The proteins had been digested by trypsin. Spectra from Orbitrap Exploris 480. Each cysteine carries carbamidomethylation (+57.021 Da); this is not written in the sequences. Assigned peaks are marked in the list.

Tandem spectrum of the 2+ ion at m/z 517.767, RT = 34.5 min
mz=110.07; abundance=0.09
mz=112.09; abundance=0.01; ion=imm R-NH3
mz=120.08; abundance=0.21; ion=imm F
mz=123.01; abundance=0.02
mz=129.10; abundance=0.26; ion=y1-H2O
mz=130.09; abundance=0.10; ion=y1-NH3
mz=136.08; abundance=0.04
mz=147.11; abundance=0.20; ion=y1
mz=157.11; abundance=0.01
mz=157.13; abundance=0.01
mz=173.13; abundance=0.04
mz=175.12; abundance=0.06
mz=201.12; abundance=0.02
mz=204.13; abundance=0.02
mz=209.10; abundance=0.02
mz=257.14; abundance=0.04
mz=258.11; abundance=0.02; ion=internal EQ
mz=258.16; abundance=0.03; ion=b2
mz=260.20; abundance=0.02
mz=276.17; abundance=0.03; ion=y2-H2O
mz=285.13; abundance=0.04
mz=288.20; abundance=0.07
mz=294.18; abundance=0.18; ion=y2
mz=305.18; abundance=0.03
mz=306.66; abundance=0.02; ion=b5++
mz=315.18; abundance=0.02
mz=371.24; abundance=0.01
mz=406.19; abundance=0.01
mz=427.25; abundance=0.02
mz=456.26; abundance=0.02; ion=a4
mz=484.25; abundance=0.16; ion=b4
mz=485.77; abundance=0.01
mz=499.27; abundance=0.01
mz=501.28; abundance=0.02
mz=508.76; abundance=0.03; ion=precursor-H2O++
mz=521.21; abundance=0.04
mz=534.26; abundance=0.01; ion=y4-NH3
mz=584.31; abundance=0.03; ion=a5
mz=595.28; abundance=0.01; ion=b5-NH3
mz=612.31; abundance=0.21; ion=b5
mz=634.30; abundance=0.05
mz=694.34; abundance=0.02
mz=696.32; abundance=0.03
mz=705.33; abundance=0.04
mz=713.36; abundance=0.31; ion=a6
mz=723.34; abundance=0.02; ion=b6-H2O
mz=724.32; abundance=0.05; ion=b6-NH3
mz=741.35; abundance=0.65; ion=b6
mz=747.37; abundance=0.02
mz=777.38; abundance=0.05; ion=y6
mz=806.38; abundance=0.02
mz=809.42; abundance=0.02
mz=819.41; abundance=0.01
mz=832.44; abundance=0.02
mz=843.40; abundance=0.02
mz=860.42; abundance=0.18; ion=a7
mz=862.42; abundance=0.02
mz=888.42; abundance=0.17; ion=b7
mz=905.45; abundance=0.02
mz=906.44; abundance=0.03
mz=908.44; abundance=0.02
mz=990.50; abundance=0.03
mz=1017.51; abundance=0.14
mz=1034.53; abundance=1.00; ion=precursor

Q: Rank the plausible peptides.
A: RTPEQEFK (99%)

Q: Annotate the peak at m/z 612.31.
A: m/z 612.31 is due to b5, that is, the first 5 residues (RTPEQ), charge 1+.

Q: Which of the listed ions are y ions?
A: y1, y2 and y6.

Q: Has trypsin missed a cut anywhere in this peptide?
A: The enzyme failed to cut after R1, giving a count of 1.